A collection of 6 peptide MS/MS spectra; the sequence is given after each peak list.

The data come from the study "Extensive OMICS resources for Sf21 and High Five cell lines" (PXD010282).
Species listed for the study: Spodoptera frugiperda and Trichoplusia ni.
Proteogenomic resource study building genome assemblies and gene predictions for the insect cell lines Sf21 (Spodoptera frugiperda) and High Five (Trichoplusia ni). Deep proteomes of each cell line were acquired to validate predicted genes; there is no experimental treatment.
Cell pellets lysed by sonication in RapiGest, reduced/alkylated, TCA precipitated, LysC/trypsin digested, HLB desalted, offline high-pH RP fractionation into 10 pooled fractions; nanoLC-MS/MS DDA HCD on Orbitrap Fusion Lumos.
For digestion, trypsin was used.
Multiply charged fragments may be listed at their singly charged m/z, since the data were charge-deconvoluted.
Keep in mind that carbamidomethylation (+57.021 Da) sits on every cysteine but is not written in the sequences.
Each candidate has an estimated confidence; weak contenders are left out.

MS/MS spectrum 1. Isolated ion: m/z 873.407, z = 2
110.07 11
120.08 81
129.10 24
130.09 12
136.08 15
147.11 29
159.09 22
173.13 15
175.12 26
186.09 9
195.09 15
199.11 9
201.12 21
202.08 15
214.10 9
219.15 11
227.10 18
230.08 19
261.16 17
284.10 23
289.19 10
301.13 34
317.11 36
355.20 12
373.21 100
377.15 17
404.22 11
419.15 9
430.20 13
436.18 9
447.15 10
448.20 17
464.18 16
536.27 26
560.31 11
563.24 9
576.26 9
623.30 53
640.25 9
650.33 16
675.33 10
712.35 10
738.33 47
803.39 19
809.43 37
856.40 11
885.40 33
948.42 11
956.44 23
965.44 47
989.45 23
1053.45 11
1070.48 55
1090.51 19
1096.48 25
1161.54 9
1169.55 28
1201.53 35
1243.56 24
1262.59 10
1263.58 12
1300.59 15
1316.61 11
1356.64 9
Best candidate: ISNDFVNAFN[Deamidated]SYPEK
Probability: 0.99
Could also be: n/a
Mods: deamidation on N10
Theoretical neutral mass: 1744.7944 Da
Share of listed intensity explained: 55%
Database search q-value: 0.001
Peaks accounted for:
110.07 11 ?
120.08 81 Imm-F
129.10 24 y1-H2O
130.09 12 y1-NH3
136.08 15 Imm-Y
147.11 29 y1
159.09 22 ?
173.13 15 a2
175.12 26 ?
186.09 9 internal NA
195.09 15 ?
199.11 9 internal PE-CO
201.12 21 b2
202.08 15 internal SN
214.10 9 ?
219.15 11 ?
227.10 18 internal PE
230.08 19 internal ND
261.16 17 ?
284.10 23 ?
289.19 10 ?
301.13 34 ?
317.11 36 internal SND
355.20 12 y3-H2O
373.21 100 y3
377.15 17 internal NDF
404.22 11 ?
419.15 9 ?
430.20 13 b4
436.18 9 ?
447.15 10 ?
448.20 17 ?
464.18 16 internal SNDF
536.27 26 y4
560.31 11 ?
563.24 9 ?
576.26 9 ?
623.30 53 y5
640.25 9 ?
650.33 16 ?
675.33 10 ?
712.35 10 ?
738.33 47 y6
803.39 19 ?
809.43 37 ?
856.40 11 ?
885.40 33 y7
948.42 11 ?
956.44 23 y8
965.44 47 ?
989.45 23 ?
1053.45 11 y9-NH3
1070.48 55 y9
1090.51 19 ?
1096.48 25 ?
1161.54 9 ?
1169.55 28 y10
1201.53 35 ?
1243.56 24 ?
1262.59 10 ?
1263.58 12 ?
1300.59 15 ?
1316.61 11 y11
1356.64 9 ?

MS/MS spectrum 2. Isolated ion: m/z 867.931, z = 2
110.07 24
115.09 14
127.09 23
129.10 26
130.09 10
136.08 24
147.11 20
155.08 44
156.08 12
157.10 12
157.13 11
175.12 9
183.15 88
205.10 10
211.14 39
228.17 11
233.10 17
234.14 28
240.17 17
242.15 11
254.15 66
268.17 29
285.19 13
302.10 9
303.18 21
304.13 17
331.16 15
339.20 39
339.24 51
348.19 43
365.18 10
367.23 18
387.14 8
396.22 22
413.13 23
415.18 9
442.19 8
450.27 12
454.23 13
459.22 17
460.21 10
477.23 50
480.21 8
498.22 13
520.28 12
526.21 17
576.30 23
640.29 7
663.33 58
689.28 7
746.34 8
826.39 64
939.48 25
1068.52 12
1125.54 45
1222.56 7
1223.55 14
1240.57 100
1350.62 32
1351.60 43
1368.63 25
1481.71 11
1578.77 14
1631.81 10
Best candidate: VGPLQN[Deamidated]GEIYSVENSK
Probability: 0.99
Could also be: n/a
Mods: deamidation on N6
Theoretical neutral mass: 1733.8472 Da
Share of listed intensity explained: 79%
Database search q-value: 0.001
Peaks accounted for:
110.07 24 ?
115.09 14 ?
127.09 23 internal GP-CO
129.10 26 a2
130.09 10 y1-NH3
136.08 24 Imm-Y
147.11 20 y1
155.08 44 internal GP
156.08 12 ?
157.10 12 b2
157.13 11 ?
175.12 9 ?
183.15 88 internal PL-CO
205.10 10 ?
211.14 39 internal PL
228.17 11 ?
233.10 17 ?
234.14 28 y2
240.17 17 ?
242.15 11 internal LQ
254.15 66 b3
268.17 29 internal GPL
285.19 13 ?
302.10 9 internal N[Deamidated]GE
303.18 21 ?
304.13 17 ?
331.16 15 y3-NH3
339.20 39 internal PLQ
339.24 51 a4
348.19 43 y3
365.18 10 ?
367.23 18 b4
387.14 8 ?
396.22 22 internal GPLQ
413.13 23 ?
415.18 9 internal N[Deamidated]GEI
442.19 8 ?
450.27 12 ?
454.23 13 internal PLQN[Deamidated]
459.22 17 y4-H2O
460.21 10 y4-NH3
477.23 50 y4
480.21 8 ?
498.22 13 ?
520.28 12 ?
526.21 17 ?
576.30 23 y5
640.29 7 internal PLQN[Deamidated]GE
663.33 58 y6
689.28 7 ?
746.34 8 ?
826.39 64 y7
939.48 25 y8
1068.52 12 y9
1125.54 45 y10
1222.56 7 y11-H2O
1223.55 14 y11-NH3
1240.57 100 y11
1350.62 32 y12-H2O
1351.60 43 y12-NH3
1368.63 25 y12
1481.71 11 y13
1578.77 14 y14
1631.81 10 ?

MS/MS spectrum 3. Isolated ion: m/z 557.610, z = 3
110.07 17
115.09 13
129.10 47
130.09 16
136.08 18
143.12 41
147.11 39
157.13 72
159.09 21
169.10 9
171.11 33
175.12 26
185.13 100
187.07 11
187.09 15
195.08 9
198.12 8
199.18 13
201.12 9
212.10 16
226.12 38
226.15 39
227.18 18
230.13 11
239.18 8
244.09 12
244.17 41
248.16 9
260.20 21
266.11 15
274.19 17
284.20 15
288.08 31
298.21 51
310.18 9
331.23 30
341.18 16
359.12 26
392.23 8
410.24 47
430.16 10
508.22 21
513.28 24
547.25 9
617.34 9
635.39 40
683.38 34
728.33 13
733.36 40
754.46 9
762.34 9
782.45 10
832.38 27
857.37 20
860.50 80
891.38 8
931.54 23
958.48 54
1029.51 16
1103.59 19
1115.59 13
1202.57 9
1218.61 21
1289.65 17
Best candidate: IAVADGDAPQPKPS[Phospho]PK
Probability: 0.98
Could also be: n/a
Mods: phosphorylation on S14
Theoretical neutral mass: 1669.8077 Da
Share of listed intensity explained: 62%
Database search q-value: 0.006
Peaks accounted for:
110.07 17 ?
115.09 13 ?
129.10 47 y1-H2O
130.09 16 y1-NH3
136.08 18 ?
143.12 41 internal AV-CO
147.11 39 y1
157.13 72 a2
159.09 21 ?
169.10 9 internal AP
171.11 33 internal AV
175.12 26 ?
185.13 100 b2
187.07 11 internal AD
187.09 15 ?
195.08 9 ?
198.12 8 internal PQ-CO
199.18 13 ?
201.12 9 ?
212.10 16 ?
226.12 38 internal PQ
226.15 39 y2-H2O
227.18 18 ?
230.13 11 ?
239.18 8 ?
244.09 12 internal ADG
244.17 41 y2
248.16 9 ?
260.20 21 ?
266.11 15 ?
274.19 17 ?
284.20 15 b3
288.08 31 internal DGD
298.21 51 ?
310.18 9 ?
331.23 30 ?
341.18 16 ?
359.12 26 internal ADGD
392.23 8 ?
410.24 47 y4-H3PO4
430.16 10 ?
508.22 21 y4
513.28 24 ?
547.25 9 ?
617.34 9 ?
635.39 40 y6-H3PO4
683.38 34 ?
728.33 13 ?
733.36 40 y6
754.46 9 ?
762.34 9 ?
782.45 10 ?
832.38 27 ?
857.37 20 ?
860.50 80 y8-H3PO4
891.38 8 ?
931.54 23 y9-H3PO4
958.48 54 y8
1029.51 16 y9
1103.59 19 y11-H3PO4
1115.59 13 ?
1202.57 9 ?
1218.61 21 y12-H3PO4
1289.65 17 y13-H3PO4

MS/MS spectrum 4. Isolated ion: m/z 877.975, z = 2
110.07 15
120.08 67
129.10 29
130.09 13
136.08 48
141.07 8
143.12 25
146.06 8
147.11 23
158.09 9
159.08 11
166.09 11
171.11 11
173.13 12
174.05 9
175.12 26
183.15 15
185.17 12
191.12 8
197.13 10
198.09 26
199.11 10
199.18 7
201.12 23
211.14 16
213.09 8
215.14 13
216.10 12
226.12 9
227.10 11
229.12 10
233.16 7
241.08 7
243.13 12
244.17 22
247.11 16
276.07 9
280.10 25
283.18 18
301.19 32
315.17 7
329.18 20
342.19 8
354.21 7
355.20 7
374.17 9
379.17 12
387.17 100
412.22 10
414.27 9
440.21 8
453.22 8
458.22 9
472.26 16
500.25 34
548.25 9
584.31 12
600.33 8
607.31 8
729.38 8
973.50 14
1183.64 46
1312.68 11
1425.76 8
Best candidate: GTGIIEPIMLEIDQPK picked at isotope +1
Probability: 0.99
Could also be: n/a
Mods: none
Theoretical neutral mass: 1752.9332 Da
Share of listed intensity explained: 32%
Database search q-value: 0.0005
Peaks accounted for:
110.07 15 ?
120.08 67 ?
129.10 29 y1-H2O
130.09 13 y1-NH3
136.08 48 ?
141.07 8 b2-H2O
143.12 25 ?
146.06 8 ?
147.11 23 y1
158.09 9 ?
159.08 11 b2
166.09 11 ?
171.11 11 ?
173.13 12 ?
174.05 9 ?
175.12 26 ?
183.15 15 ?
185.17 12 ?
191.12 8 ?
197.13 10 ?
198.09 26 b3-H2O
199.11 10 ?
199.18 7 ?
201.12 23 ?
211.14 16 ?
213.09 8 ?
215.14 13 ?
216.10 12 b3
226.12 9 ?
227.10 11 ?
229.12 10 ?
233.16 7 ?
241.08 7 ?
243.13 12 ?
244.17 22 y2
247.11 16 ?
276.07 9 ?
280.10 25 ?
283.18 18 ?
301.19 32 a4
315.17 7 ?
329.18 20 b4
342.19 8 internal PIM
354.21 7 y3-H2O
355.20 7 y3-NH3
374.17 9 internal MLE
379.17 12 ?
387.17 100 ?
412.22 10 ?
414.27 9 ?
440.21 8 ?
453.22 8 ?
458.22 9 ?
472.26 16 ?
500.25 34 ?
548.25 9 ?
584.31 12 internal PIMLE
600.33 8 y5
607.31 8 ?
729.38 8 y6
973.50 14 y8
1183.64 46 y10
1312.68 11 y11
1425.76 8 y12

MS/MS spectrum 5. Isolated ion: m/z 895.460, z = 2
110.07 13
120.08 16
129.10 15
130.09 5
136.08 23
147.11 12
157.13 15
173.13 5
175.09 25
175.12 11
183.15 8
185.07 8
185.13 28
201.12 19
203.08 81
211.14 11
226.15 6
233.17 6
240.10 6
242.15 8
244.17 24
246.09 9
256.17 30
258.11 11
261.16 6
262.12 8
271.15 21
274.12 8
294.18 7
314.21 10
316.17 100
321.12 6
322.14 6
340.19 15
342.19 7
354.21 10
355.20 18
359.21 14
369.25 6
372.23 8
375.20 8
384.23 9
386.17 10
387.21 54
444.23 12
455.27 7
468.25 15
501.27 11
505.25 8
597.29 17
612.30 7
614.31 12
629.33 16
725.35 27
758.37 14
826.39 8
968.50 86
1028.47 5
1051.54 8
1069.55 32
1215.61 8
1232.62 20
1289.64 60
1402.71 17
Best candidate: MAIALGYTPLEQEQPK picked at isotope +1
Probability: 0.90
Could also be: n/a
Mods: none
Theoretical neutral mass: 1787.9128 Da
Share of listed intensity explained: 79%
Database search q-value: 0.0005
Peaks accounted for:
110.07 13 ?
120.08 16 ?
129.10 15 y1-H2O
130.09 5 y1-NH3
136.08 23 Imm-Y
147.11 12 y1
157.13 15 internal AI-CO
173.13 5 ?
175.09 25 a2
175.12 11 ?
183.15 8 internal PL-CO
185.07 8 ?
185.13 28 internal AI
201.12 19 ?
203.08 81 b2
211.14 11 internal PL
226.15 6 y2-H2O
233.17 6 ?
240.10 6 internal EQ-H2O
242.15 8 internal ALG
244.17 24 y2
246.09 9 ?
256.17 30 internal AIA
258.11 11 internal EQ
261.16 6 ?
262.12 8 ?
271.15 21 ?
274.12 8 ?
294.18 7 ?
314.21 10 ?
316.17 100 b3
321.12 6 ?
322.14 6 internal GYT
340.19 15 internal PLE
342.19 7 ?
354.21 10 y3-H2O
355.20 18 y3-NH3
359.21 14 a4
369.25 6 internal AIAL
372.23 8 y3
375.20 8 ?
384.23 9 ?
386.17 10 internal QEQ
387.21 54 b4
444.23 12 ?
455.27 7 ?
468.25 15 internal PLEQ
501.27 11 y4
505.25 8 ?
597.29 17 internal PLEQE
612.30 7 y5-NH3
614.31 12 ?
629.33 16 y5
725.35 27 internal PLEQEQ
758.37 14 y6
826.39 8 ?
968.50 86 y8
1028.47 5 ?
1051.54 8 y9-H2O
1069.55 32 y9
1215.61 8 ?
1232.62 20 y10
1289.64 60 y11
1402.71 17 y12

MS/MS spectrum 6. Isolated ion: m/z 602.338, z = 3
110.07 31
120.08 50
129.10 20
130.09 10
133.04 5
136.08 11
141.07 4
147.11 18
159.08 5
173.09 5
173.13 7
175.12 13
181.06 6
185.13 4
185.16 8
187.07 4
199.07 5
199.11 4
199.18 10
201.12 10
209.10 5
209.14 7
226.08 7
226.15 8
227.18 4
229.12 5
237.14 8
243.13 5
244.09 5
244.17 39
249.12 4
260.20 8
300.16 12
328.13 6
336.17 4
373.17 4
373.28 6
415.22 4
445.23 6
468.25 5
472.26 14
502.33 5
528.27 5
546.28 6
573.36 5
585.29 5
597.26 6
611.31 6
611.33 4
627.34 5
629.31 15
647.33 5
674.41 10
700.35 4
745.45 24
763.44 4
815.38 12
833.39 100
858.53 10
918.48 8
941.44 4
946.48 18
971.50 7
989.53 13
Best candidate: HVAHTTADIIATAELLK picked at isotope +1
Probability: 0.99
Could also be: n/a
Mods: none
Theoretical neutral mass: 1802.9890 Da
Share of listed intensity explained: 62%
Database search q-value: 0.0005
Peaks accounted for:
110.07 31 Imm-H
120.08 50 ?
129.10 20 y1-H2O
130.09 10 y1-NH3
133.04 5 ?
136.08 11 ?
141.07 4 ?
147.11 18 y1
159.08 5 internal AD-CO
173.09 5 internal TA
173.13 7 ?
175.12 13 ?
181.06 6 ?
185.13 4 internal IA
185.16 8 ?
187.07 4 internal AD
199.07 5 ?
199.11 4 ?
199.18 10 internal II-CO
201.12 10 internal DI-CO
209.10 5 internal AH
209.14 7 a2
226.08 7 ?
226.15 8 ?
227.18 4 internal II
229.12 5 internal DI
237.14 8 b2
243.13 5 internal EL
244.09 5 ?
244.17 39 ?
249.12 4 ?
260.20 8 y2
300.16 12 internal ADI
328.13 6 ?
336.17 4 ?
373.17 4 internal ATAE
373.28 6 y3
415.22 4 internal TAEL
445.23 6 b4
468.25 5 ?
472.26 14 ?
502.33 5 y4
528.27 5 b5-H2O
546.28 6 b5
573.36 5 y5
585.29 5 ?
597.26 6 ?
611.31 6 ?
611.33 4 ?
627.34 5 ?
629.31 15 b6-H2O
647.33 5 b6
674.41 10 y6
700.35 4 b7-H2O
745.45 24 y7
763.44 4 ?
815.38 12 b8-H2O
833.39 100 b8
858.53 10 y8
918.48 8 a9
941.44 4 ?
946.48 18 b9
971.50 7 ?
989.53 13 ?